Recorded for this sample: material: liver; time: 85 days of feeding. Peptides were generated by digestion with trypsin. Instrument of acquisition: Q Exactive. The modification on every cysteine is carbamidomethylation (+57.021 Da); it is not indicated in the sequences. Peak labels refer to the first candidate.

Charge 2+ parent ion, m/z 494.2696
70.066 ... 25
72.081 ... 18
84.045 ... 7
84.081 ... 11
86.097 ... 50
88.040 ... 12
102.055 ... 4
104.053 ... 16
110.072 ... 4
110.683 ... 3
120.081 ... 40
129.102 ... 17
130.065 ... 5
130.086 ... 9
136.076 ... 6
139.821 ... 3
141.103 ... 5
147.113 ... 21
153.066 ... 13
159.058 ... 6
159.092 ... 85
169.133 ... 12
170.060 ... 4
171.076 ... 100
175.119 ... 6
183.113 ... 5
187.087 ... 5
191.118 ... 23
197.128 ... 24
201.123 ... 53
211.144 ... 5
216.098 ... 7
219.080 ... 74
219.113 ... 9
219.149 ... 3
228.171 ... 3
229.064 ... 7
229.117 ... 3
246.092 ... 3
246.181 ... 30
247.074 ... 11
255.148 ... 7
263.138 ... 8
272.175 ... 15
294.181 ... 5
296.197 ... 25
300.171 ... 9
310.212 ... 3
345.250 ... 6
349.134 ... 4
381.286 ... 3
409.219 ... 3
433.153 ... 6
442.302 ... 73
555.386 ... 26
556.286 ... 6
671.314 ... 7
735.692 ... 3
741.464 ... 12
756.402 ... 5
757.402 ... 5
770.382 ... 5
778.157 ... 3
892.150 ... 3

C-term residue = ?
Lysine (K).

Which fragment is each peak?
147.113: y1 +K | 246.181: y2 +V | 345.250: y3 +V | 442.302: y4 +P | 555.386: y5 +L | 741.464: y6 +W | 247.074: b2 +DM | 433.153: b3 +W | 129.102: y1-H2O | 130.086: y1-NH3 | 228.171: y2-H2O | 229.064: b2-H2O | 88.040: a1 | 219.080: a2 | 169.133: internal-PV-CO | 197.128: internal-PV | 211.144: internal-LP | 272.175: internal-WL-CO | 296.197: internal-PVV | 300.171: internal-WL | 310.212: internal-LPV | 70.066: imm P | 72.081: imm V | 84.081: imm K-NH3 | 86.097: imm L/I | 104.053: imm M | 159.092: imm W

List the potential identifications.
- DMWLPVVK: 99%
Probably co-isolated: AFVDFFSR [z=2] - 175.119: y1 | 219.113: b2 | 409.219: y3 | 556.286: y4 | 671.314: y5 | 770.382: y6